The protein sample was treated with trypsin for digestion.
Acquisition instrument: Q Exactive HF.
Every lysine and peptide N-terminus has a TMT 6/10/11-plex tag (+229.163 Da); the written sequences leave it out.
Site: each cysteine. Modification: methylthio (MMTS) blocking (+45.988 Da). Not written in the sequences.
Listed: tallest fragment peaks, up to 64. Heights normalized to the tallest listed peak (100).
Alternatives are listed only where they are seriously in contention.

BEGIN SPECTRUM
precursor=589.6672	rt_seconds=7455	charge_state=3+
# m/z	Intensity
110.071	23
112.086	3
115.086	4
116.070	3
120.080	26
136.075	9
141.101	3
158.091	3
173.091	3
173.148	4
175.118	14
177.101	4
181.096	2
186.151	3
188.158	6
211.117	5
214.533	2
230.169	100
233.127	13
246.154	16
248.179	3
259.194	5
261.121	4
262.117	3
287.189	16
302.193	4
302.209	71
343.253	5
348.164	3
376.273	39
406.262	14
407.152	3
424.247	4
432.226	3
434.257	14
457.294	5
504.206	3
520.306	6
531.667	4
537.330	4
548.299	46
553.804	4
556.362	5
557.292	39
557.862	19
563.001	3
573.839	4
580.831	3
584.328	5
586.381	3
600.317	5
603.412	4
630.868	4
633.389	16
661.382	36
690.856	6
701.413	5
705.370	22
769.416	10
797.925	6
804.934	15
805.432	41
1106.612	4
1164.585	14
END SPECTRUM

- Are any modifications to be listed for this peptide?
  None.

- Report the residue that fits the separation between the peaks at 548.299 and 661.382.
  That is a gap of 113.083, so it matches leucine or isoleucine (L/I) (residue mass 113.084).

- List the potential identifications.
  #1 GFNLPYQDARK [0.99]

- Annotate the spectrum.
  y1 = 376.273, y3 = 603.412, y3 2+ = 302.209, y7 = 1106.612, y7 2+ = 553.804, b1 = 287.189, b2 = 434.257, b3 = 548.299, b4 = 661.382, b8 = 1164.585, y3-NH3 = 586.381, y4-NH3 = 701.413, a1 = 259.194, a2 = 406.262, a3 = 520.306, a4 = 633.389, PY-CO internal = 233.127, PY internal = 261.121, FN internal = 262.117, YQD internal = 407.152, PYQD internal = 504.206, imm. R-NH3 = 112.086, imm. F = 120.080, imm. Y = 136.075, whole tag = 230.169